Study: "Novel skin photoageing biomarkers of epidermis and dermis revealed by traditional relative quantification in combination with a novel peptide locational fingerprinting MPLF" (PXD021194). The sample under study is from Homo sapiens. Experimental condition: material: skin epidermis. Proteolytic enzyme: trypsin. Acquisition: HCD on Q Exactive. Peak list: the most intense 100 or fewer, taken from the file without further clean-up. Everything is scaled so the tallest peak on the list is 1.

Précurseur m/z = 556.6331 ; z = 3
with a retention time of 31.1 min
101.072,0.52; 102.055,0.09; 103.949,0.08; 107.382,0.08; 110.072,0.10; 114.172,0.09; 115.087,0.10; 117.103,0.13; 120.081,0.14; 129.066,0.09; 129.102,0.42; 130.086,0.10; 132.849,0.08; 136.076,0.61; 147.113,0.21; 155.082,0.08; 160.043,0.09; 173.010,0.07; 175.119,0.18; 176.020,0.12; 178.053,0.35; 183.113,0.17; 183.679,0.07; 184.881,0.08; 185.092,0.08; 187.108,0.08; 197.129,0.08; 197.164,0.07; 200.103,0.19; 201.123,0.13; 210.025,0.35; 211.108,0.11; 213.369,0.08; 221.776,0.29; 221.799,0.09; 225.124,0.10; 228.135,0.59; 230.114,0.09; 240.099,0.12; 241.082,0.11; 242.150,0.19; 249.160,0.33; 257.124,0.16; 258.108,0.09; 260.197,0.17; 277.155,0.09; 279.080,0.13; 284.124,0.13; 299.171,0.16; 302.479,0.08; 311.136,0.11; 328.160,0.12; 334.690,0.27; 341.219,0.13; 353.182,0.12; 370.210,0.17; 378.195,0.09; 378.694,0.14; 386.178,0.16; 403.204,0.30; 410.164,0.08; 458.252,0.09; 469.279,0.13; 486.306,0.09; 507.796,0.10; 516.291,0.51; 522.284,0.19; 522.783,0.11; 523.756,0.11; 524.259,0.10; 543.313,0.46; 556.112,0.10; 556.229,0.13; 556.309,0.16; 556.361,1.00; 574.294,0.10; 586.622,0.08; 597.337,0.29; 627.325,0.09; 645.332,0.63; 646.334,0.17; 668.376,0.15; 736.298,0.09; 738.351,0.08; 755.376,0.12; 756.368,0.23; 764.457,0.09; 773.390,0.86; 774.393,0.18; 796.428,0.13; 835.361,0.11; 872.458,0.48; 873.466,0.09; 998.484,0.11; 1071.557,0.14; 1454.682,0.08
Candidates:
1. VQLQQAQVQELNNR, probability 99%
Calculated monoisotopic mass: 1666.8751 Da
Mass error: +1.4 ppm
Bonds covered: 11 of 13
Species: Homo sapiens
Precursor neutral mass: 1666.877 Da
Residues whose order the peaks leave open: V1-Q2
Fragment assignments:
| m/z | ion |
|---|---|
| 101.072 | Imm-Q |
| 102.055 | Imm-E |
| 175.119 | y_1 |
| 211.108 | b_2-NH3 |
| 228.135 | b_2 |
| 299.171 | internal-AQV |
| 328.160 | internal-QQA |
| 341.219 | b_3 |
| 370.210 | internal-QLQ |
| 378.195 | y_6-H2O++ |
| 386.178 | y_3-NH3 |
| 403.204 | y_3 |
| 469.279 | b_4 |
| 516.291 | y_4 |
| 597.337 | b_5 |
| 627.325 | y_5-H2O |
| 645.332 | y_5 |
| 646.334 | y_5 13C |
| 668.376 | b_6 |
| 755.376 | y_6-H2O |
| 756.368 | y_6-NH3 |
| 773.390 | y_6 |
| 774.393 | y_6 13C |
| 796.428 | b_7 |
| 872.458 | y_7 |
| 873.466 | y_7 13C |
| 1071.557 | y_9 |